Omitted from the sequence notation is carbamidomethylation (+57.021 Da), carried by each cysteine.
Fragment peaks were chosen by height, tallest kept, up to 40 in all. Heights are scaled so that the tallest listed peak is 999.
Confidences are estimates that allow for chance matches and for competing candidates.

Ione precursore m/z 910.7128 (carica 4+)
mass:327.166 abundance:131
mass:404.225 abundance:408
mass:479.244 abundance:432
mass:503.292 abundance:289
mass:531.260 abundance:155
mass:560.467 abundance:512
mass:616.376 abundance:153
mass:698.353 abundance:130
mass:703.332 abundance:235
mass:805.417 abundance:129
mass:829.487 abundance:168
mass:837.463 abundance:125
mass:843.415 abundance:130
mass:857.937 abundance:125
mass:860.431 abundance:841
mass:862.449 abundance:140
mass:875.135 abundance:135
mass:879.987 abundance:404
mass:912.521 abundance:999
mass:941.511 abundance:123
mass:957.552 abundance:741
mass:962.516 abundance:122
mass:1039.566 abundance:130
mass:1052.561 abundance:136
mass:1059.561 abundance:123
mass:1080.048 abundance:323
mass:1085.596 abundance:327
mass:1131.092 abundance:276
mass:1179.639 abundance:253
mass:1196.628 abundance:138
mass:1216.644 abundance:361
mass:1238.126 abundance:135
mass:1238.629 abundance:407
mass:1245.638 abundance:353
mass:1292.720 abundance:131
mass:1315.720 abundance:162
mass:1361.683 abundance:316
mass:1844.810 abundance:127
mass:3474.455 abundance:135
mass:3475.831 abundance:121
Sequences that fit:
1. FGAGATAGNIPPPPPGCPPNAAQLAVMQGANVLVTQR (fairly high)
PTMs: only the fixed ones
Formula: C159H255N47O47S2
Calculated mass: 3638.8450 Da
Bond coverage: 11 of 36
Protein: DAZ-associated protein 2 (DAZAP2, Q15038)
Measured neutral mass: 3638.822 Da
Assignments: 404.225 (y3); 503.292 (y4); 616.376 (y5); 829.487 (y7); 957.552 (y9); 1085.596 (y10); 1216.644 (y11); 1315.720 (y12); 1039.566 (y20++); 1196.628 (y23++); 860.431 (b10); 843.415 (b10-NH3)

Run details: In terms of species, the sample is from Homo sapiens. Experimental condition: strain: NB4; material: cells; medium: RPMI-1640; method: label-free nanoLC-MS/MS, Q Exactive, Top10 HCD. The proteins were cleaved with trypsin. The experiment used HCD for fragmentation.